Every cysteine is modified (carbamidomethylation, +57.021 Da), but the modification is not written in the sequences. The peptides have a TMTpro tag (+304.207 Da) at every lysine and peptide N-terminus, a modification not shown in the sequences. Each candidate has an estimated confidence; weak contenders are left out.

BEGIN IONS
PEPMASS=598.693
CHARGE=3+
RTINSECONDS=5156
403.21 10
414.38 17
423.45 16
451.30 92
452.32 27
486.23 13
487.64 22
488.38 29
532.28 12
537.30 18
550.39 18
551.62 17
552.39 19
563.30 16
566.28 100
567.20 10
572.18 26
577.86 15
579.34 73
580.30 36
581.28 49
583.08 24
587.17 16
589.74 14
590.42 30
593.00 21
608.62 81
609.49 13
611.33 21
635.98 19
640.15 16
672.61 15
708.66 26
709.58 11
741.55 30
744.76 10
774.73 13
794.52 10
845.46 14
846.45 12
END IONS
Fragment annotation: y1 +K 451.30; y2 +Q 579.34; b5 845.46; b5^2 423.45; b8^2 +EQL 608.62; b9^2 +Q 672.61; parent-H2O^3 593.00; y1 M+1 452.32; y2 M+1 580.30
ID: PQTTLEQLQK [60%]; LDQLAEQLQK [15%]
Another sequence also explains some of the peaks.
Observed mass: 1793.057 Da

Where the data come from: The material is from Rattus norvegicus. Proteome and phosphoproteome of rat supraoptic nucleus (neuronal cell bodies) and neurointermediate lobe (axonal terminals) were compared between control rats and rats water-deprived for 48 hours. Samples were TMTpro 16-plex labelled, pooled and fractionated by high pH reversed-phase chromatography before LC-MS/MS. Experimental condition: strain: Sprague Dawley; material: supraoptic nucleus (neuronal cell bodies); group: treatments mixed within TMT plex: control and 48 h water deprivation; fraction: 13. Digestion protease: trypsin. Instrument: Orbitrap Fusion Lumos, CID. Fragment m/z values are accurate only to about 0.5.